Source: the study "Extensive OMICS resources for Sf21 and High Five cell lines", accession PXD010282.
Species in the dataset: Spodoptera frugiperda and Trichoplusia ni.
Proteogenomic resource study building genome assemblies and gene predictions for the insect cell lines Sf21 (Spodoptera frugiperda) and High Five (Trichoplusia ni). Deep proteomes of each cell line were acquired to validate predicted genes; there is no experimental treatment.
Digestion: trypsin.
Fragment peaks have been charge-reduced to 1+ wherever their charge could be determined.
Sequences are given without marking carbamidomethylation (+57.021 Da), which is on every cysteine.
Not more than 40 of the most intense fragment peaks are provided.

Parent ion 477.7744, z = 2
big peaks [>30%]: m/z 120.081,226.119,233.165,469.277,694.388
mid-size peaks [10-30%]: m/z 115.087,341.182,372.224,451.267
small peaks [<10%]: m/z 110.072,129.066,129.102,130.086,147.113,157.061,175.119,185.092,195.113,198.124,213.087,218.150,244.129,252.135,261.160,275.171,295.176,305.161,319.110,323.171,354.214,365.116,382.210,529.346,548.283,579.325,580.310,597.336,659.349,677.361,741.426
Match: FLPQPPGAK (99%)
Modified residues: none
Theoretical neutral mass: 953.5335 Da
Cleavages seen: 7 of 8
Precursor neutral mass: 953.534 Da
Annotated peaks:
imm F	120.081
int. GA	129.066
y1-H2O	129.102
y1-NH3	130.086
y1	147.113
int. PP	195.113
int. PQ-CO	198.124
y2	218.150
int. PQ	226.119
a2	233.165
int. PPG	252.135
b2	261.160
y3	275.171
int. PQP	323.171
y4-H2O	354.214
y4	372.224
y5	469.277
int. PQPPGA	548.283
y6-NH3	580.310
y6	597.336
y7-NH3	677.361
y7	694.388